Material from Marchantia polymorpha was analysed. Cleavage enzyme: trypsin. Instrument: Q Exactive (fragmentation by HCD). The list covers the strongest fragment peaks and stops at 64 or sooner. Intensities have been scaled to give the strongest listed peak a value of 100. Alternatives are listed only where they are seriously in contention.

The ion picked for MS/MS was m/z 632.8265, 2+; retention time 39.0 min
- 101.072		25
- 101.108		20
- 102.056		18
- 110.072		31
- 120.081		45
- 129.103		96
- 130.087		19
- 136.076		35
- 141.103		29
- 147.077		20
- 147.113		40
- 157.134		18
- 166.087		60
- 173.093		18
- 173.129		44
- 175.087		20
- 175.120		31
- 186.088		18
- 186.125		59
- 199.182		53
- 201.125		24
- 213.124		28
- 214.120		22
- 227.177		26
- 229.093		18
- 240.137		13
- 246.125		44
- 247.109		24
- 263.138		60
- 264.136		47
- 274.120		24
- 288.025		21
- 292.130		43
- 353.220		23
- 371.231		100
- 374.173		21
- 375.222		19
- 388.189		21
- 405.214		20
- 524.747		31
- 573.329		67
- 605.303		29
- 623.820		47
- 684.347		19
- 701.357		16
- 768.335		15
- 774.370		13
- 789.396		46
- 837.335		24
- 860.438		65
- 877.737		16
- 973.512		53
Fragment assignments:
- y1-H2O, 129.103
- y5, 573.329
- y8, 860.438
- y9, 973.512
- a2, 264.136
- precursor-H2O²⁺, 623.820
- y7, 789.396
- b2, 292.130
- y1, 147.113
- imm. Y, 136.076
- a1, 101.072
- b2-H2O, 274.120
- b3-NH3, 388.189
- b3, 405.214
- imm. K, 101.108
- y6-H2O, 684.347
- y1-NH3, 130.087
- y3, 375.222
- imm. E, 102.056
Hits:
- QYIASEPTVEK [99%]
PTMs: none
Elemental formula: C56H89N13O20
Calculated monoisotopic mass: 1263.6347 Da
Precursor mass error: +3.0 ppm
Matched intensity: 42%
Bond coverage: 6 of 10
Order taken from the database: Q1-Y2, S5-E6, P7-T8, V9-E10